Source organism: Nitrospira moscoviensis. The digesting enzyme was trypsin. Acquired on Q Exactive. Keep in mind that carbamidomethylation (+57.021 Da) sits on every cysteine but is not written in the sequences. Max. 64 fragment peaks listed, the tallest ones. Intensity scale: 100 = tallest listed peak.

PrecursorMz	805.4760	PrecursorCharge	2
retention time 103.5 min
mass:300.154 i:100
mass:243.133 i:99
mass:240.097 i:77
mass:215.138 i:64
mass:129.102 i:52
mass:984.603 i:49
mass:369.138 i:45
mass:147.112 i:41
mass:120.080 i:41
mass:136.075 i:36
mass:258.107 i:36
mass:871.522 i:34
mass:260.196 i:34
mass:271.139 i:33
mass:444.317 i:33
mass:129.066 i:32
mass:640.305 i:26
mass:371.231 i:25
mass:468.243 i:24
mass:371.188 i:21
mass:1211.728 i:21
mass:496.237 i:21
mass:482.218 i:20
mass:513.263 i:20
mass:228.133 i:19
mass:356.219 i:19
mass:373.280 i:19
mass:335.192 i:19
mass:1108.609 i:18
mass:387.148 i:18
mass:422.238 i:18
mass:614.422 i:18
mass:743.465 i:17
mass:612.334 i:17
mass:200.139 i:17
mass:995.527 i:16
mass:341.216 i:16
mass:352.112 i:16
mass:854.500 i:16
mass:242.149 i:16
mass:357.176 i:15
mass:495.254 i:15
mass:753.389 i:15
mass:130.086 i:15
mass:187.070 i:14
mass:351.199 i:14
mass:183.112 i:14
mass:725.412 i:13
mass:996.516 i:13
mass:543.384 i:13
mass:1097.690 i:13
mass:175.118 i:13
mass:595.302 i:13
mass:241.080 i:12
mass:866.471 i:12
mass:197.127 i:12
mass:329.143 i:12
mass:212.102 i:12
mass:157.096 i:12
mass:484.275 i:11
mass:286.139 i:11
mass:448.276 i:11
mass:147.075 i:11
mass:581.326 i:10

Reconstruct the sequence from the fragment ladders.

The precursor appears at m/z 805.4760 with charge 2+; its neutral mass is 1608.937 Da.

y series from the C-terminal end, starting value H2O + H+ (19.018):
y1 147.112: +128.094 = K
y2 260.196: +113.084 = L/I
y3 373.280: +113.084 = L/I
y4 444.317: +71.037 = A
y5 543.384: +99.067 = V
y6 614.422: +71.038 = A
y7 743.465: +129.043 = E
y8 871.522: +128.057 = Q
y9 984.603: +113.081 = L/I
y10 1097.690: +113.087 = L/I
y11 1211.728: +114.038 = N
Whole peptide (MH+) minus the last y ion: 398.22 = residues left unassigned

b fragments, read from the N-terminus, starting with one proton (1.007):
b2 243.133: +242.126 = tentatively E + L/I, or K + N, order unknown
b3 300.154: +57.021 = G
b5 513.263: +213.109 = tentatively G + R, or N + V, order unknown

The complement of y 1211.728 lies 99.07 from b 300.154: V

So far the sequence reads <242.126>GVNLLQEAVALLK, with masses in place of the unread parts. I and L are not distinguished.

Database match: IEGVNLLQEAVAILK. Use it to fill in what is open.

IE weighs 242.127, for the gap of 242.126.
Peptide mass: 1608.945 Da (calculated).

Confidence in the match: very high, 99%
Fragment assignments: 129.10 y1-18; 130.09 y1-17; 147.11 y1; 157.10 internal GV; 187.07 internal EG; 200.14 internal NL-28; 215.14 a2; 228.13 internal NL; 240.10 internal QE-18; 242.15 internal LQ; 243.13 b2; 258.11 internal QE; 260.20 y2; 271.14 internal GVN; 286.14 internal EGV; 300.15 b3; 329.14 internal QEA; 341.22 internal NLL; 373.28 y3; 444.32 y4; 484.28 internal LLQE; 495.25 b5-18; 496.24 b5-17; 513.26 b5; 543.38 y5; 614.42 y6; 743.47 y7; 854.50 y8-17; 871.52 y8; 984.60 y9; 1097.69 y10; 1211.73 y11